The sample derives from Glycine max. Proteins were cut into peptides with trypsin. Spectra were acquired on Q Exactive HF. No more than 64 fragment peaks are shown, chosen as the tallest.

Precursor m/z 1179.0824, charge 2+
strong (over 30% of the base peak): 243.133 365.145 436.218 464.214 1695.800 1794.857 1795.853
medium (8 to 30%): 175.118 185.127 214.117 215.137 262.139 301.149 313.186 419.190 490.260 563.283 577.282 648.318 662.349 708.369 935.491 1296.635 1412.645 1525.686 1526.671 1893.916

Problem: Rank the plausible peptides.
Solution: YSNVVVGLNDTMENLFASLDR, 0.90

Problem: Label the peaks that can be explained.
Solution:
y1 175.12
y4 490.26
y6 708.37
y8 935.49
y11 1296.64
y13 1525.69
y15 1695.80
y16 1794.86
y17 1893.92
b3 365.15
b4 464.21
b5 563.28
b6 662.35
a4 436.22
NV internal 214.12
SNV internal 301.15
NVV internal 313.19
y16 iso1 1795.85

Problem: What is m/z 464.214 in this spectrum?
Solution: Peak at m/z 464.214, assigned b4: the first 4 residues (YSNV), charge 1+.